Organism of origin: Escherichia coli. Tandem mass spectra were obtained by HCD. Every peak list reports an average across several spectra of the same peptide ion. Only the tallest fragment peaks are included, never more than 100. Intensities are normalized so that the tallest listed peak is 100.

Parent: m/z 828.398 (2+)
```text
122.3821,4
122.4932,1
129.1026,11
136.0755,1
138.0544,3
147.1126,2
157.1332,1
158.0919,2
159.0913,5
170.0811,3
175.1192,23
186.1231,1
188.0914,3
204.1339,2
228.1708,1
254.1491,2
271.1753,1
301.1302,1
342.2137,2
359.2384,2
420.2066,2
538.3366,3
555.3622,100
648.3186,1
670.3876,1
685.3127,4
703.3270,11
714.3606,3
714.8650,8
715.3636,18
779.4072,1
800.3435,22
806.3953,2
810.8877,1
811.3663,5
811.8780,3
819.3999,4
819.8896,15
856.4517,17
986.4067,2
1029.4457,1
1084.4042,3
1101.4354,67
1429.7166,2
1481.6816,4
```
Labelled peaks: y1 +R (175.1192), y3 +AI (359.2384), y5 +PV (555.3622), y6 +D (670.3876), y8 +GE (856.4517), b2 +WN (301.1302), b5 +NNR (685.3127), b6 +N(+0.98) (800.3435), b8 +GE (986.4067), b9 +D (1101.4354), b13 (1481.6816), y1-17 (158.0919), y2-17 (271.1753), y3-17 (342.2137), y5-17 (538.3366), b9-17 (1084.4042), p-18^2 (819.3999), p-17^2 (819.8896), imm. W (159.0913)
Suggested sequence: WNNNRN(+0.98)GEDPVAIR - firm
Mods: deamidation on N6 | Elemental formula: C69H106N24O24 | Calculated monoisotopic mass: 1654.7812 Da | Species: Escherichia coli | Stretches of unproven order: W1-N2, N3-R5, G7-E8, P10-V11, A12-I13